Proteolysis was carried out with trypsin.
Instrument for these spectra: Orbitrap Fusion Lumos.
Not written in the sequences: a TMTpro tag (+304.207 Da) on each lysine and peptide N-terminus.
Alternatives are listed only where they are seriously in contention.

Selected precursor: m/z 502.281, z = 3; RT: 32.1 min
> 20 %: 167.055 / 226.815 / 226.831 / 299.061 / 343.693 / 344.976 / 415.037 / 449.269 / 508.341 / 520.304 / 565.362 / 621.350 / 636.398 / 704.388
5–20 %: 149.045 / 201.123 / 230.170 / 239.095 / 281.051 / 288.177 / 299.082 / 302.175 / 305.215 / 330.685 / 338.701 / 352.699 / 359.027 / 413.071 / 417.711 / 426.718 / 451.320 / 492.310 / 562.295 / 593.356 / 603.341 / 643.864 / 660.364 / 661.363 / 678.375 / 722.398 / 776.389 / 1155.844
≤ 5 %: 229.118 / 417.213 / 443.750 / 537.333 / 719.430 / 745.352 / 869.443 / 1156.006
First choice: SGATTM[Oxidation]AGGK
Probability: 0.99
Molecular formula: C50[13C]14H111N13[15N]4O21S
Monoisotopic mass: 1503.8212 Da
Cleavages seen: 8 of 9
Neutral mass: 1503.821 Da
Labelled peaks: 565.362: y3, 520.304: b3, 636.398: y4, 704.388: b5-H2O, 508.341: y2, 621.350: b4, 449.269: b2, 603.341: b4-H2O, 722.398: b5, 451.320: y1, 492.310: a3, 305.215: tag ion, 593.356: a4, 869.443: b6